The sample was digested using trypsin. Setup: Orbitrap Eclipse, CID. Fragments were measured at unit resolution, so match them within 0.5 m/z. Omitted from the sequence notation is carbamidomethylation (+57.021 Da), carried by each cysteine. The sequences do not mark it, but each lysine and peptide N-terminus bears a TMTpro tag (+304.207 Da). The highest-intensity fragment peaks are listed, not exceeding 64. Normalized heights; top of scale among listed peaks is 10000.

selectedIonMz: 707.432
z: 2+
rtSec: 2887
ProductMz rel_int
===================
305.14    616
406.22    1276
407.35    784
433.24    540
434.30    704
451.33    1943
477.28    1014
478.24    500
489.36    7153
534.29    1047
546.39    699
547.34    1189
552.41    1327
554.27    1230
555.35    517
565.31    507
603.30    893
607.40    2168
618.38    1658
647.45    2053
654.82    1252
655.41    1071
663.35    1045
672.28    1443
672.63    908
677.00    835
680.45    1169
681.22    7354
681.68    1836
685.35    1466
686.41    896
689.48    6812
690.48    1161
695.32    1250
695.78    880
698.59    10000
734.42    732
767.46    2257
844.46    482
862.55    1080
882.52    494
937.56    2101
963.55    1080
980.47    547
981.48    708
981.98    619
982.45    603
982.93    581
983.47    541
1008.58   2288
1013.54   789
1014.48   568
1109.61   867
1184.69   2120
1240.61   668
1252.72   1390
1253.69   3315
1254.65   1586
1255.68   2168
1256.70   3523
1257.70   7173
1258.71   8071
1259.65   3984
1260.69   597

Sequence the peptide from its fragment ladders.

The uncharged mass of the precursor at m/z 707.432 (2+) is 1412.849 Da.

Take water plus a proton (19.018) as the start and read the y series from the C-terminus:
y1 451.33: +432.31 = K(+304.21)
y2 552.41: +101.08 = T
y3 680.45: +128.04 = Q
y4 767.46: +87.01 = S
y6 937.56: +170.10 = perhaps A + V, or G + L/I (order unknown)
y7 1008.58: +71.02 = A
Subtracting the last y ion from MH+: 405.28 = T with the terminal +304.21

b ions read from the N-terminal end; the starting point is a proton (1.007):
b1 406.22: +405.21 = T with the terminal +304.21
b2 477.28: +71.06 = A
b3 534.29: +57.01 = G
b4 647.45: +113.16 = L/I
b5 734.42: +86.97 = S
b7 963.55: +229.13 = perhaps D + N, or Q + T (order unknown)
Final b -> MH+ less water: 432.30 = K(+304.21)

Assigned peptide TAGLSQTK, theoretical mass 1412.848 Da. The ladders do not distinguish L from I.

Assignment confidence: secure, 99%
Marked peaks: y1 at 451.33, y2 at 552.41, y3 at 680.45, y4 at 767.46, y6 at 937.56, y7 at 1008.58, b1 at 406.22, b2 at 477.28, b3 at 534.29, b4 at 647.45, b5 at 734.42, b7 at 963.55, y1-H2O at 433.24, y1-NH3 at 434.30, y3-NH3 at 663.35, b6-H2O at 844.46, b6 or y5-H2O at 862.55, precursor-H2O 2+ at 698.59